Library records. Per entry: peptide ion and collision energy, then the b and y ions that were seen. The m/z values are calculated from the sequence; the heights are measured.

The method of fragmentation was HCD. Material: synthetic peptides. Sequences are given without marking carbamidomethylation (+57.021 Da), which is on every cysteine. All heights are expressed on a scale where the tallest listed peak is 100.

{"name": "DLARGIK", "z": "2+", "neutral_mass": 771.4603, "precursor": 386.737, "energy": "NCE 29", "peaks": {"544.357": [100, "y5"], "147.113": [97, "y1"], "329.224": [71, "y6^2"], "626.362": [59, "b6"], "513.278": [19, "b5"], "229.118": [17, "b2"], "260.197": [10, "y2"], "473.319": [9, "y4"], "456.257": [7, "b4"], "657.441": [5, "y6"], "272.682": [5, "y5^2"], "317.218": [4, "y3"]}}

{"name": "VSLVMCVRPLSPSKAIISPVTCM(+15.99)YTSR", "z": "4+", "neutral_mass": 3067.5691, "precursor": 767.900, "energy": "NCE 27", "peaks": {"1130.497": [100, "y9"], "187.108": [92, "b2"], "934.376": [84, "y7"], "1217.529": [82, "y10"], "300.192": [73, "b3"], "565.752": [53, "y9^2"], "526.262": [49, "y4"], "833.328": [46, "y6"], "175.119": [39, "y1"], "1330.613": [35, "y11"], "673.297": [32, "y5"], "399.260": [31, "b4"], "363.199": [24, "y3"], "467.691": [23, "y7^2"], "890.779": [21, "y23^3"], "945.501": [18, "b8"], "262.151": [18, "y2"], "923.802": [16, "y24^3"], "609.268": [15, "y10^2"], "990.508": [13, "y26^3"], "1062.545": [13, "y19^2"], "869.989": [12, "b16^2"], "813.447": [12, "b15^2"], "1443.697": [12, "y12"], "1242.670": [12, "b11"], "417.168": [11, "y6^2"], "970.047": [10, "b18^2"], "1033.444": [10, "y8"], "1068.108": [10, "b20^2"], "789.400": [10, "b7"], "757.871": [10, "y13^2"], "961.497": [9, "y25^3"], "965.493": [9, "b26^3"], "902.800": [7, "b24^3"], "957.477": [7, "y17^2"], "690.331": [7, "b6"], "647.034": [6, "b18^3"], "848.445": [6, "b23^3"]}}

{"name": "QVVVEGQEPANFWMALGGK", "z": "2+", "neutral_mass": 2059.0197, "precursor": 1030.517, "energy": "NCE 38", "peaks": {"228.134": [100, "b2"], "327.203": [83, "b3"], "261.156": [52, "y3"], "445.277": [42, "y5"], "374.240": [39, "y4"], "576.317": [39, "y6"], "1191.598": [36, "y11"], "762.397": [35, "y7"], "909.465": [18, "y8"], "147.113": [17, "y1"], "204.134": [12, "y2"], "426.271": [12, "b4"], "1023.508": [11, "y9"], "1320.641": [5, "y12"]}}

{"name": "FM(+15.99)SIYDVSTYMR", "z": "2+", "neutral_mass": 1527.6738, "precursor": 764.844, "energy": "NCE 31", "peaks": {"1234.577": [100, "y10"], "1034.461": [99, "y8"], "756.371": [42, "y6"], "295.111": [40, "b2"], "871.398": [39, "y7"], "657.302": [32, "y5"], "1147.545": [23, "y9"], "382.143": [22, "b3"], "175.119": [13, "y1"], "570.270": [6, "y4"], "872.386": [6, "b7"], "306.159": [3, "y2"], "469.223": [2, "y3"]}}

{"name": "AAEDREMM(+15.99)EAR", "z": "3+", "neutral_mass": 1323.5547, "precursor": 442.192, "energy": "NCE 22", "peaks": {"591.748": [100, "y9^2"], "627.266": [35, "y10^2"], "527.226": [19, "y8^2"], "143.081": [16, "b2"], "469.713": [3, "y7^2"], "375.199": [3, "y3"], "522.234": [3, "y4"], "246.156": [2, "y2"], "272.124": [1, "b3"], "272.130": [1, "b5^2"], "672.295": [1, "b6"], "327.141": [1, "y5^2"], "803.335": [1, "b7"], "475.689": [1, "b8^2"], "336.651": [1, "b6^2"], "653.275": [1, "y5"], "261.621": [1, "y4^2"], "175.119": [1, "y1"], "402.171": [1, "b7^2"], "540.210": [1, "b9^2"], "387.151": [1, "b4"]}}

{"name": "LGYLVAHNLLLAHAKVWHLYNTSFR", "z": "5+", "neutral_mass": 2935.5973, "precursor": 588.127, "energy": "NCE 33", "peaks": {"787.373": [100, "y6"], "334.176": [57, "b3"], "624.310": [52, "y5"], "797.766": [40, "y20^3"], "171.113": [39, "b2"], "761.402": [35, "y12^2"], "900.457": [35, "y7"], "175.119": [28, "y1"], "774.087": [28, "y19^3"], "728.401": [27, "y18^3"], "829.931": [24, "y13^2"], "865.450": [23, "y14^2"], "830.789": [23, "y21^3"], "553.623": [23, "y13^3"], "725.883": [20, "y11^2"], "1223.596": [19, "y9"], "868.483": [18, "y22^3"], "921.992": [18, "y15^2"], "690.386": [16, "y17^3"], "978.534": [16, "y16^2"], "614.997": [15, "y15^3"], "612.301": [14, "y9^2"], "981.552": [14, "b9"], "510.267": [13, "y4"], "679.723": [12, "b18^3"], "1037.516": [11, "y8"], "577.302": [10, "y14^3"], "519.262": [8, "y8^2"], "409.219": [7, "y3"]}}

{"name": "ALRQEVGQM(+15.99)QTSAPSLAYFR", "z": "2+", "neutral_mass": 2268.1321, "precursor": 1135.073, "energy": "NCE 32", "peaks": {"853.457": [100, "y7"], "175.119": [85, "y1"], "1011.526": [70, "y9"], "598.331": [69, "b5"], "341.230": [46, "b3"], "1112.573": [46, "y10"], "1416.690": [45, "b13"], "924.494": [42, "y8"], "882.479": [39, "b8"], "1240.632": [37, "y11"], "697.399": [35, "b6"], "556.288": [32, "y4"], "485.251": [28, "y3"], "322.187": [24, "y2"], "1572.748": [23, "y14"], "1387.667": [21, "y12"], "469.288": [21, "b4"]}}

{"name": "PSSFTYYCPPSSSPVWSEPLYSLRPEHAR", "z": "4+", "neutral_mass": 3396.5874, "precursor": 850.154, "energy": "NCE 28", "peaks": {"798.073": [100, "y21^3"], "969.005": [66, "y16^2"], "870.944": [47, "y14^2"], "777.905": [29, "y13^2"], "669.867": [27, "y11^2"], "646.339": [25, "y16^3"], "1006.398": [21, "b8"], "1196.606": [19, "y21^2"], "846.367": [16, "b7"], "1148.079": [16, "y20^2"], "1056.037": [14, "y18^2"], "920.479": [13, "y15^2"], "683.304": [13, "b6"], "734.389": [11, "y12^2"], "1012.521": [11, "y17^2"], "1099.553": [9, "y19^2"], "765.722": [7, "y20^3"], "185.092": [5, "b2"], "520.240": [5, "b5"], "383.209": [4, "y6^2"], "383.215": [4, "y3"], "675.350": [4, "y17^3"], "419.193": [4, "b4"], "175.119": [4, "y1"], "609.310": [3, "y5"], "580.965": [3, "y14^3"], "765.411": [2, "y6"], "446.914": [2, "y11^3"], "272.124": [2, "b3"]}}

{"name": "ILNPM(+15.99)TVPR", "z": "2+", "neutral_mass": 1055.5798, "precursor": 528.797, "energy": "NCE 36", "peaks": {"358.692": [100, "y6^2"], "716.376": [78, "y6"], "227.175": [50, "b2"], "830.419": [42, "y7"], "472.288": [34, "y4"], "272.172": [32, "y2"], "619.323": [15, "y5"], "371.240": [9, "y3"], "341.218": [8, "b3"], "943.503": [8, "y8"], "175.119": [4, "y1"], "415.713": [2, "y7^2"], "310.165": [1, "y5^2"]}}

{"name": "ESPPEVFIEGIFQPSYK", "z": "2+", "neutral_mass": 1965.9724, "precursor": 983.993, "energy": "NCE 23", "peaks": {"875.956": [100, "y15^2"], "494.261": [16, "y4"], "1328.688": [11, "y11"], "939.493": [8, "y8"], "1068.536": [8, "y9"], "639.298": [7, "b6"], "1181.620": [6, "y10"], "769.388": [6, "y6"], "899.451": [3, "b8"], "622.320": [3, "y5"], "786.367": [3, "b7"], "1653.852": [2, "y14"], "1427.757": [2, "y12"], "1028.494": [2, "b9"], "1473.726": [2, "b13"], "882.472": [2, "y7"], "1198.599": [2, "b11"], "540.230": [1, "b5"], "1345.667": [1, "b12"], "919.472": [1, "y16^2"], "147.113": [1, "y1"], "310.176": [1, "y2"], "827.430": [1, "y14^2"], "1085.515": [1, "b10"], "411.187": [1, "b4"], "1556.800": [1, "y13"], "217.082": [1, "b2"], "397.208": [1, "y3"], "1750.905": [1, "y15"], "314.135": [1, "b3"], "1820.874": [1, "b16"], "1657.811": [1, "b15"]}}

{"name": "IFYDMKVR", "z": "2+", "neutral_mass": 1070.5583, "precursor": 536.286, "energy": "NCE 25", "peaks": {"811.413": [100, "y6"], "479.744": [52, "y7^2"], "406.210": [36, "y6^2"], "261.160": [34, "b2"], "648.350": [23, "y5"], "958.482": [22, "y7"], "533.323": [14, "y4"], "402.282": [5, "y3"], "175.119": [5, "y1"], "539.250": [4, "b4"], "274.187": [4, "y2"], "897.454": [3, "b7"], "424.223": [2, "b3"], "324.679": [1, "y5^2"], "670.291": [1, "b5"], "267.165": [1, "y4^2"]}}